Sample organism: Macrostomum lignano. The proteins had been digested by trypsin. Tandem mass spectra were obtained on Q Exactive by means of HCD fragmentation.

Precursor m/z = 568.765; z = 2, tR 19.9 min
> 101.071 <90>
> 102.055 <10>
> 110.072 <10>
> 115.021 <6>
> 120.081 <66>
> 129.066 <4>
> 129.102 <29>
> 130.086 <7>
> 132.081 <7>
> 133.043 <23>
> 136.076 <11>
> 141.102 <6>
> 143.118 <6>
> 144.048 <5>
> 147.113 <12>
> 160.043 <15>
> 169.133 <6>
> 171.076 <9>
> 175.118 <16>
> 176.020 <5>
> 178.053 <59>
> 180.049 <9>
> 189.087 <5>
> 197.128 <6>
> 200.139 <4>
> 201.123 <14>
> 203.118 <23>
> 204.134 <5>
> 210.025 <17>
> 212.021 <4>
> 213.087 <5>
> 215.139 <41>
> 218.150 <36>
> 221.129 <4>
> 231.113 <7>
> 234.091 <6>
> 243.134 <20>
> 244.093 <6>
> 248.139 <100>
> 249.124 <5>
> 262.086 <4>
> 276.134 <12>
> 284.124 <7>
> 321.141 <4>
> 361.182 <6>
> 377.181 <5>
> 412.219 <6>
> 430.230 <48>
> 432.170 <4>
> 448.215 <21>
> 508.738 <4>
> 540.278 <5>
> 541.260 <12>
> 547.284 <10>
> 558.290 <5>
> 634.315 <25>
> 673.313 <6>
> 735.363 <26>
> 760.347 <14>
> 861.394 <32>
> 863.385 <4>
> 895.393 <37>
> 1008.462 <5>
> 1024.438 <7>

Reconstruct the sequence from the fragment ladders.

The 2+ precursor ion, m/z 568.765, has neutral mass 1135.515 Da.

Starting from water plus a proton (19.018), the y series reads from the C-terminus:
y1 147.113: +128.095 = K
y2 218.150: +71.037 = A
y4 430.230: +212.080 = a gap consistent with D + P
y5 558.290: +128.060 = Q
y6 673.313: +115.023 = D
y7 760.347: +87.034 = S
y8 861.394: +101.047 = T
y9 1008.462: +147.068 = F
Last y -> MH+ (whole peptide): 128.06 = A with the terminal +57.02

Reading the b ions from the N-terminus, with a proton (1.007) as the start:
b1 129.066: +128.059 = A with the terminal +57.02
b2 276.134: +147.068 = F
b3 377.181: +101.047 = T

These singly charged ions give only part of the sequence: [Carbamidomethyl]-AFTSDQ(212.080 Da)AK.

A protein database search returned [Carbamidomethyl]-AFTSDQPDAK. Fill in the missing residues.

- PD: calculated 212.080, observed 212.080
Peptide mass: 1135.515 Da (calculated).

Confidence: 0.90
Interpreted peaks:
m/z 248.139: a2
m/z 101.071: a1
m/z 120.081: imm. F
m/z 430.230: y4
m/z 218.150: y2
m/z 861.394: y8
m/z 129.102: y1-H2O
m/z 760.347: y7
m/z 201.123: y2-NH3
m/z 541.260: y5-NH3
m/z 147.113: y1
m/z 276.134: b2
m/z 171.076: internal TS-H2O
m/z 284.124: internal PDA
m/z 231.113: internal FT-H2O
m/z 130.086: y1-NH3
m/z 412.219: y4-H2O
m/z 244.093: internal DQ
m/z 673.313: y6
m/z 1008.462: y9
m/z 213.087: internal PD
m/z 189.087: internal TS
m/z 540.278: y5-H2O
m/z 249.124: internal FT
m/z 558.290: y5
m/z 377.181: b3
m/z 129.066: b1
m/z 221.129: internal FT-CO
m/z 200.139: y2-H2O
m/z 432.170: internal TSDQ